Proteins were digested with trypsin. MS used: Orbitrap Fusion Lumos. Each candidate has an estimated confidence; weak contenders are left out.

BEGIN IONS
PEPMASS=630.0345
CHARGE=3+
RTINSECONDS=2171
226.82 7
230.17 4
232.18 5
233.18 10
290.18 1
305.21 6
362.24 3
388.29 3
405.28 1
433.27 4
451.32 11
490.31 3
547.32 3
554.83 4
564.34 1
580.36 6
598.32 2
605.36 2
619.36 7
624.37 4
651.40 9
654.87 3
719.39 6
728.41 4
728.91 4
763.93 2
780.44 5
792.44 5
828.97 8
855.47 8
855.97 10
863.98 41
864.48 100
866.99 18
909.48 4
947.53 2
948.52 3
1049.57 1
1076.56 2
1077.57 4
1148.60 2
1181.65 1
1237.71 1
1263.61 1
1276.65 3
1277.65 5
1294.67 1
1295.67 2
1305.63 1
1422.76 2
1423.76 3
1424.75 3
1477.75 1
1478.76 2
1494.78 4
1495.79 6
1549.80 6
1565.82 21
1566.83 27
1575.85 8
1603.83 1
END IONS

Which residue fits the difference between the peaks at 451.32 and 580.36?
The difference is 129.04, which corresponds to glutamate (E), residue mass 129.04.

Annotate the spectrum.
{"305.21": "cleaved tag", "362.24": "b1", "405.28": "a2", "433.27": "b2", "451.32": "y1", "490.31": "b4^2", "547.32": "b3", "554.83": "b5^2", "580.36": "y2", "619.36": "b6^2", "624.37": "precursor-NH3^3", "651.40": "y3", "654.87": "b7^2", "719.39": "b8^2", "763.93": "y8^2", "780.44": "y4", "909.48": "y5", "1237.71": "b6"}

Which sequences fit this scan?
1. [+304.2071]-GANK[+304.2071]EEAEK[+304.2071] (99%)

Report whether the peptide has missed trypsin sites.
Missed cleavages: 1; C-terminal to K4.